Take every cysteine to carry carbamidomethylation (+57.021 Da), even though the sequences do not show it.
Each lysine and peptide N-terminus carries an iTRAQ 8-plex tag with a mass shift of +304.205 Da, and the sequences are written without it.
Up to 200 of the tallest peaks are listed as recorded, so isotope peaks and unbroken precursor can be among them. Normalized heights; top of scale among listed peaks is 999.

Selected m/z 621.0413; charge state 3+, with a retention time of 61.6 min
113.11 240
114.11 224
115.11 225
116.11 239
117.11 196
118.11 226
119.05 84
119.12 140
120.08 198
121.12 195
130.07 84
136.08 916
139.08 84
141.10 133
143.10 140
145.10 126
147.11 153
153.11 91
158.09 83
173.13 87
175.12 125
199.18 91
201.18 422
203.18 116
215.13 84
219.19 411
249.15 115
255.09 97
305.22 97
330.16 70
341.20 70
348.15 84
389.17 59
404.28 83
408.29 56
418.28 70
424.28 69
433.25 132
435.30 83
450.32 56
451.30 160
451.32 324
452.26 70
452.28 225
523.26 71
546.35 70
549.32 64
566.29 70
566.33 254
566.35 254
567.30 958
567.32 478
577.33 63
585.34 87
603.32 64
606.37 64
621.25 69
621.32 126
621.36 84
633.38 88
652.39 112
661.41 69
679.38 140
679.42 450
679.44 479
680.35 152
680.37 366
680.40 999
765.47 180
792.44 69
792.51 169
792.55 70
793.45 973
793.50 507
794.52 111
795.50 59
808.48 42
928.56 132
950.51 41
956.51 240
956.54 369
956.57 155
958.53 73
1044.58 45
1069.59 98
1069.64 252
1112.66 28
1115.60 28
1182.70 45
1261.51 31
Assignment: FDLIYLILDK
Match probability: 0.99
Modifications: only the fixed ones
Monoisotopic mass: 1860.1222 Da
Precursor mass error: -10.8 ppm
Share of listed intensity explained: 42%
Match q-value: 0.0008
Peak annotations:
451.32  y1
566.35  y2
679.42  y3
792.51  y4
452.28  b1
567.30  b2
680.40  b3
956.54  b5
1069.64  b6
1182.70  b7
549.32  y2-17
661.41  y3-18
424.28  a1
652.39  a3
136.08  Y immonium
113.11  reporter
114.11  reporter
115.11  reporter
116.11  reporter
117.11  reporter
118.11  reporter
119.12  reporter
121.12  reporter

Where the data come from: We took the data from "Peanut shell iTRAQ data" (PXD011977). Sample from Arachis hypogaea. Sample details: run type: fraction series; material: shell; extract: high-pH reversed-phase peptide fraction; itraq channels: mixed treatment conditions. Enzymatic digestion was performed using trypsin. Instrument = TripleTOF 5600.